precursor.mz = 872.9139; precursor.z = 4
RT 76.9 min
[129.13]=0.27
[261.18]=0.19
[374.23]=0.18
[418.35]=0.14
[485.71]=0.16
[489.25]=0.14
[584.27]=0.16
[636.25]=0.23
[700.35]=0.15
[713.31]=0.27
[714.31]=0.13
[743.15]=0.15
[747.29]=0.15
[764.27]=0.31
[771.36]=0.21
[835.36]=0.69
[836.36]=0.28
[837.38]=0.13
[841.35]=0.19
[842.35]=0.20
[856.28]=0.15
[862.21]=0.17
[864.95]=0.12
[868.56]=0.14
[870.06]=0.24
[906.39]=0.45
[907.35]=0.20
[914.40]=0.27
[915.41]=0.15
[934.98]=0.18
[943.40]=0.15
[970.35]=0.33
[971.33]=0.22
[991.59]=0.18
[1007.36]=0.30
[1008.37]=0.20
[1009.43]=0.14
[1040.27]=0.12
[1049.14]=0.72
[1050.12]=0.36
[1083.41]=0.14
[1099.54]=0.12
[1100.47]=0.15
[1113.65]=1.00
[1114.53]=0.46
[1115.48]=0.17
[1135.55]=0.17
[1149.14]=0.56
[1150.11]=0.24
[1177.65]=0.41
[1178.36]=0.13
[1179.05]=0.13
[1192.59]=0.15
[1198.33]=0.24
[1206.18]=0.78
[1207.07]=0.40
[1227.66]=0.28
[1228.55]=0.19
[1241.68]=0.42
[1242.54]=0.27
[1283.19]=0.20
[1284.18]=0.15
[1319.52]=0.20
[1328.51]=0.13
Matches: no peptide assigned

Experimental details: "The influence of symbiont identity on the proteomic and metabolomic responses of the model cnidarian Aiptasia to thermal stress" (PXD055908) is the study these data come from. Taxonomy: Exaiptasia diaphana. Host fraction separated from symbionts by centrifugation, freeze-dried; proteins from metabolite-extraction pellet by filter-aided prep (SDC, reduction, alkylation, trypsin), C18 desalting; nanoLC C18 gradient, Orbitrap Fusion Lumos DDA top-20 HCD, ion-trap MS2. Conditions of this sample: material: host tissue fraction (symbionts removed). The peptides come from proteins digested with trypsin. These are HCD spectra acquired on Orbitrap Fusion Lumos. Fragment tolerance: 0.5 m/z.